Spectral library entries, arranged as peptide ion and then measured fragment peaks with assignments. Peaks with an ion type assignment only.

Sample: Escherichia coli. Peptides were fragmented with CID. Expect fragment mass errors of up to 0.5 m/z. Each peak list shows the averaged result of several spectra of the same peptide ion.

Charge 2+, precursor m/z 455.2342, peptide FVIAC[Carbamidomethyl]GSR
219.10 , 0.22 [a2]
247.00 , 0.27 [b2]
319.20 , 0.06 [y3]
332.30 , 0.11 [y6^2 or a3]
360.20 , 0.06 [b3]
431.10 , 0.04 [b4]
479.10 , 0.15 [y4]
480.20 , 0.02 [y4 isotope]
550.20 , 0.36 [y5]
551.30 , 0.07 [y5 isotope]
591.10 , 0.02 [b5]
663.20 , 1.00 [y6]
664.30 , 0.25 [y6 isotope]
Conf.: confident

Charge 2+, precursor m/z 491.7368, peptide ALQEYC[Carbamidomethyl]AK
185.00 , 0.08 [b2]
313.00 , 0.04 [b3]
378.20 , 0.09 [y3]
379.20 , 0.01 [y3 isotope]
399.80 , 1.00 [y6^2]
442.10 , 0.08 [b4]
443.20 , 0.02 [b4 isotope]
482.80 , 0.19 [precursor-H2O^2]
541.10 , 0.20 [y4]
542.20 , 0.07 [y4 isotope]
670.20 , 0.44 [y5]
671.30 , 0.17 [y5 isotope]
781.30 , 0.05 [y6-NH3]
782.40 , 0.03 [y6-NH3 isotope]
798.20 , 0.50 [y6]
799.20 , 0.25 [y6 isotope]
836.20 , 0.05 [b7]
837.20 , 0.01 [b7 isotope]
Conf.: confident